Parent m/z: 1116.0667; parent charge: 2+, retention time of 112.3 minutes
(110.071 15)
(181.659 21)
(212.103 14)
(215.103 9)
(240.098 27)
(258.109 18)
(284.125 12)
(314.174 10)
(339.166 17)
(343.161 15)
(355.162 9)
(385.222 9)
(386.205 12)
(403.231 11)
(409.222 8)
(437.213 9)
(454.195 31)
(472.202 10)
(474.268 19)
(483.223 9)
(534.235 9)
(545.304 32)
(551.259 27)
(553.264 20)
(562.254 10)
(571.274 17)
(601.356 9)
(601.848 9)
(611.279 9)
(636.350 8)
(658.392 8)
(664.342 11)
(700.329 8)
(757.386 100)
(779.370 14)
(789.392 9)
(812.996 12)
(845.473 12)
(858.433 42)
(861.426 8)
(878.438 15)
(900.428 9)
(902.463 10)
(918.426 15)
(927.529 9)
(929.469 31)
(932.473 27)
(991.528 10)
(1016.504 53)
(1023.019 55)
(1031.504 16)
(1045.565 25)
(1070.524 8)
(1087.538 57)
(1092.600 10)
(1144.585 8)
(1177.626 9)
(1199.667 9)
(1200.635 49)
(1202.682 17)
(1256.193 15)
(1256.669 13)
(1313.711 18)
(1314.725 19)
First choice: EQVDVFAELLASATPDAAQQK [99%]
Modifications: none; Chemical formula: C97H155N25O35; Error: +3.2 ppm; Matched intensity: 62%; Backbone bonds with an ion: 13 of 20; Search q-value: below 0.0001; Protein match: Probable acyl-CoA dehydrogenase FadE4 (fadE4, P96414); Neutral mass: 2230.119 Da; Order taken from the database: E1-Q2, V3-D4, F6-E8, P15-D16, Q19-K21
Fragment ions:
  403.23 y3
  474.27 y4
  545.30 y5
  757.39 y7
  858.43 y8
  929.47 y9
  1016.50 y10
  1087.54 y11
  1200.64 y12
  1313.71 y13
  258.11 b2
  472.20 b4
  571.27 b5
  918.43 b8
  1031.50 b9
  1144.59 b10
  385.22 y3-H2O
  386.21 y3-NH3
  1070.52 y11-NH3
  240.10 b2-H2O
  339.17 b3-H2O
  454.20 b4-H2O
  553.26 b5-H2O
  700.33 b6-H2O
  215.10 internal VD
  284.13 internal PDA
  314.17 internal VDV
  343.16 internal QVD
  355.16 internal PDAA
  483.22 internal PDAAQ
  611.28 internal PDAAQQ
  1314.73 y13 M+1

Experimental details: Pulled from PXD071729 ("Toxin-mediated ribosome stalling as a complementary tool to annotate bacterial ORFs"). Source organism: Mycobacterium tuberculosis H37Rv. Digest: trypsin. The instrument in this experiment was Orbitrap Eclipse.